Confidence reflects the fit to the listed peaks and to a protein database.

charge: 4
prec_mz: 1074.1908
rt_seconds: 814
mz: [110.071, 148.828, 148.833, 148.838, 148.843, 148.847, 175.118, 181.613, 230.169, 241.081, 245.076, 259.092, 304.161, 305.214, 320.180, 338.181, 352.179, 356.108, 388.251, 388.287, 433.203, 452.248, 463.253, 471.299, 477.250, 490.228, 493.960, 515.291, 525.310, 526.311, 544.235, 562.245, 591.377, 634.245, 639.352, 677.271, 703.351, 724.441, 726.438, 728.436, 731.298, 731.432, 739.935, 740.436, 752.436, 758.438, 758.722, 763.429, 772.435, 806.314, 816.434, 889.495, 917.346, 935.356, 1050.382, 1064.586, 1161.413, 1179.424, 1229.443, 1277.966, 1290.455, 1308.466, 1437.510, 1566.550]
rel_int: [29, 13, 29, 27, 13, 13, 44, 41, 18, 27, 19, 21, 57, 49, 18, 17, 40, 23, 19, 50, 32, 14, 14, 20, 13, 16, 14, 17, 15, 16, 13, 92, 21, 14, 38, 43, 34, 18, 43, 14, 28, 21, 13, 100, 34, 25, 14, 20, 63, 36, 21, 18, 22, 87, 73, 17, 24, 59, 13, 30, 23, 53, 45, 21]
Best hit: (+304.21)-M(+15.99)HNLHGTK(+304.21)PPPS(+79.97)EGS(+79.97)DEEEEEEDEEDEEER
Reliability: 75%
Also possible: (+304.21)-M(+15.99)HNLHGT(+79.97)K(+304.21)PPPS(+79.97)EGSDEEEEEEDEEDEEER (prob. 10%); (+304.21)-M(+15.99)HNLHGT(+79.97)K(+304.21)PPPSEGS(+79.97)DEEEEEEDEEDEEER (prob. 10%)
Protein: Glutamate-rich WD repeat-containing protein 1 (GRWD1, Q9BQ67)
Residues: 108-137
Protein's organism: Homo sapiens
Observed mass: 4292.734 Da
Matched peaks (top candidate):
175.118: y1
304.161: y2
433.203: y3
562.245: y4
677.271: y5
806.314: y6
935.356: y7
1050.382: y8
1179.424: y9
1308.466: y10
1437.510: y11
1566.550: y12
452.248: b1
703.351: b3
352.179: b3^2
816.434: b4
477.250: b5^2
772.435: b8^2
515.291: b8^3
544.235: y4-18
917.346: y7-18
1161.413: y9-18
1290.455: y10-18
525.310: b2-64
639.352: b3-64
752.436: b4-64
889.495: b5-64
763.429: b8-18^2
241.081: int. EE-18
245.076: int. DE
259.092: int. EE
591.377: int. GTK(+304.21)
728.436: int. HGTK(+304.21)
110.071: imm(H)
305.214: whole tag

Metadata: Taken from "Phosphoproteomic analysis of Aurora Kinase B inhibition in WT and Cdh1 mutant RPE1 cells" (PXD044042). Organism of origin: Homo sapiens. Conditions of this sample: strain: RPE1; material: cells; tmt mix: wild type and Cdh1 mutant, barasertib and untreated. Digestion protease: trypsin. Peptides were fragmented with HCD and the spectra were recorded on Orbitrap Eclipse.